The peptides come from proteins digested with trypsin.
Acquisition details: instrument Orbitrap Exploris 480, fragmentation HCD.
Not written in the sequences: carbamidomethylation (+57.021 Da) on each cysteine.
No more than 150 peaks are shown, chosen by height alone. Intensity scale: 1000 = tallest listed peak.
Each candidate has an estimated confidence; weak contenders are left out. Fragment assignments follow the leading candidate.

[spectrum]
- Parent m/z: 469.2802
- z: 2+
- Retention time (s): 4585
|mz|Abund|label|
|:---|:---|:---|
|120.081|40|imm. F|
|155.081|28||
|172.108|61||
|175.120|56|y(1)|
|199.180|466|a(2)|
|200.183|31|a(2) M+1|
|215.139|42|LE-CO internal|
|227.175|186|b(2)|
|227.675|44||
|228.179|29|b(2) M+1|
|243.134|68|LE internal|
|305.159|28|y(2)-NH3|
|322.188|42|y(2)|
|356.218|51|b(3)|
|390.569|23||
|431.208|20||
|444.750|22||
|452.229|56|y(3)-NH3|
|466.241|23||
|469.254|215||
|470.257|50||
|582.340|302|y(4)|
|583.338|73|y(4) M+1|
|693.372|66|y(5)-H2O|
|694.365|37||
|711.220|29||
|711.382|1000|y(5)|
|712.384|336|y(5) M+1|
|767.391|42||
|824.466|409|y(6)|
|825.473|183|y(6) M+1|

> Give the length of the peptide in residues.
7 residues long.

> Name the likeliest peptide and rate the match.
1. ILEIFFR (prob. 0.99)

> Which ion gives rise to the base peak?
The signal at m/z 711.382 corresponds to y(5), namely the last 5 residues (EIFFR), charge 1+.